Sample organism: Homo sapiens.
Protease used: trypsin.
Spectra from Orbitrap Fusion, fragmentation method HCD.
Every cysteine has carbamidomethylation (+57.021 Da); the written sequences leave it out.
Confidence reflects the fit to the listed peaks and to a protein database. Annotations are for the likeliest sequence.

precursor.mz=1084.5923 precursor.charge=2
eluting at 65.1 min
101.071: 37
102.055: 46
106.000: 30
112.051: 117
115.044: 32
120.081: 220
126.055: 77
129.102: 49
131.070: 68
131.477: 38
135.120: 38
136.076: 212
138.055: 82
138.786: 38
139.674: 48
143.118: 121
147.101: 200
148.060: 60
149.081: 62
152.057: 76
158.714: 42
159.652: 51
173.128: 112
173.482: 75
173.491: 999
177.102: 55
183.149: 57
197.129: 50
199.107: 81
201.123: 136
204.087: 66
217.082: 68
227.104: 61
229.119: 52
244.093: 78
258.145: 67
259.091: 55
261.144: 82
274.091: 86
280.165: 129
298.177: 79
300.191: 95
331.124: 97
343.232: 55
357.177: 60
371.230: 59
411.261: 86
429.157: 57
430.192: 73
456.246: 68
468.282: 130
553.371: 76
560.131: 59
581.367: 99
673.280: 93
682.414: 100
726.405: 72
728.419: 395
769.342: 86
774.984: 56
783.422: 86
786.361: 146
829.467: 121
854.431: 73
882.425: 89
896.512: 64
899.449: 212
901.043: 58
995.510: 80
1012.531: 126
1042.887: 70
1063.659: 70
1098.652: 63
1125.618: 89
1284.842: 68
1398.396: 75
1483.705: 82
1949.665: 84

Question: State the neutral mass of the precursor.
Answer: 2167.170 Da, the result of (m/z minus 1.00728) times 2.

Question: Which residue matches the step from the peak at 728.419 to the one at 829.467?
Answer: The gap amounts to 101.048; the matching residue is threonine (T) at residue mass 101.048.

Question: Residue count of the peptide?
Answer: 20 residues long.

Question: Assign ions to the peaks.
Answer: 148.060 -> y1 +E; 261.144 -> y2 +I; 728.419 -> y7; 829.467 -> y8 +T; 217.082 -> b2 +SE; 331.124 -> b3 +N; 430.192 -> b4 +V; 673.280 -> b6 +QD; 786.361 -> b7 +L; 899.449 -> b8 +L; 1012.531 -> b9 +L; 1125.618 -> b10 +L; 769.342 -> b7-17; 882.425 -> b8-17; 995.510 -> b9-17; 258.145 -> internal SLG; 280.165 -> internal VTP-18; 298.177 -> internal VTP; 357.177 -> internal QDL; 371.230 -> internal LSLG; 411.261 -> internal VTPL; 456.246 -> internal VQDL; 468.282 -> internal PLSLG; 581.367 -> internal PLSLGI; 101.071 -> imm(Q); 102.055 -> imm(E)

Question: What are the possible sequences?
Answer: SENVQDLLLLDVTPLSLGIE (confidence 0.99)

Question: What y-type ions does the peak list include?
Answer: y1, y2, y7 and y8.

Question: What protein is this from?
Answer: Heat shock-related 70 kDa protein 2 (HSPA2, P54652), residues 388 to 407 (other genes whose proteins hold it: 1).